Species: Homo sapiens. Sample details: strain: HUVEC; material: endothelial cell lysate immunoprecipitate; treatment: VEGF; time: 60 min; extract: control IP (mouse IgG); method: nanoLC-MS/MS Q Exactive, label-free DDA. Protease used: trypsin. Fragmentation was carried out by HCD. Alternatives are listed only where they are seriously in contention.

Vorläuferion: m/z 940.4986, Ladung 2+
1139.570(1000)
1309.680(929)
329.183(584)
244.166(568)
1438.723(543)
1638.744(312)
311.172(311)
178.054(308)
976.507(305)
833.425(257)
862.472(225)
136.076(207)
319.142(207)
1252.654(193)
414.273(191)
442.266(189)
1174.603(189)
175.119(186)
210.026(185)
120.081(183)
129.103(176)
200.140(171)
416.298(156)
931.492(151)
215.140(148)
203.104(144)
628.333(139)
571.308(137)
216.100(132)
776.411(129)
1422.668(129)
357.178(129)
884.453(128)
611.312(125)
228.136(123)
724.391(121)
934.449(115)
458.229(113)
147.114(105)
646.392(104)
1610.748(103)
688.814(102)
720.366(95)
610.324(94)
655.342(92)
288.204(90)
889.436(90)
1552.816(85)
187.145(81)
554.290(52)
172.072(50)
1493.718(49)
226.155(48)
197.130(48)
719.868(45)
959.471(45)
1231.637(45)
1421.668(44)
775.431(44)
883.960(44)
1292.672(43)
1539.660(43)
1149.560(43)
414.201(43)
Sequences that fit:
- LTNLEGIYNSETEKLR, 0.99
Modified residues: none; Elemental formula: C81H134N22O29; Monoisotopic mass: 1878.9687 Da; Precursor mass error: +7.4 ppm; Matched intensity: 68%; Protein: Unconventional myosin-Va (MYO5A, Q9Y4I1); Position in protein: 950-965; Organism: Homo sapiens; Observed mass: 1878.983 Da; Residues the ladder does not order: T12-E13
Labelled peaks:
  136.076 Y immonium
  175.119 y_1
  187.145 a_2
  197.130 b_2-H2O
  200.140 internal-NL-CO
  215.140 b_2
  216.100 internal-TN
  228.136 internal-NL
  288.204 y_2
  311.172 b_3-H2O
  329.183 b_3
  357.178 internal-NLE
  414.201 internal-NLEG
  414.273 a_4
  416.298 y_3
  442.266 b_4
  458.229 internal-TNLE
  554.290 b_5-NH3
  571.308 b_5
  610.324 b_6-H2O
  611.312 b_6-NH3
  628.333 b_6
  646.392 y_5
  655.342 y_11++
  719.868 y_12++
  724.391 b_7-NH3
  775.431 y_6
  776.411 y_13++
  833.425 y_14++
  862.472 y_7
  883.960 y_15++
  931.492 prec-H2O++
  959.471 y_8-NH3
  976.507 y_8
  1139.570 y_9
  1252.654 y_10
  1309.680 y_11
  1438.723 y_12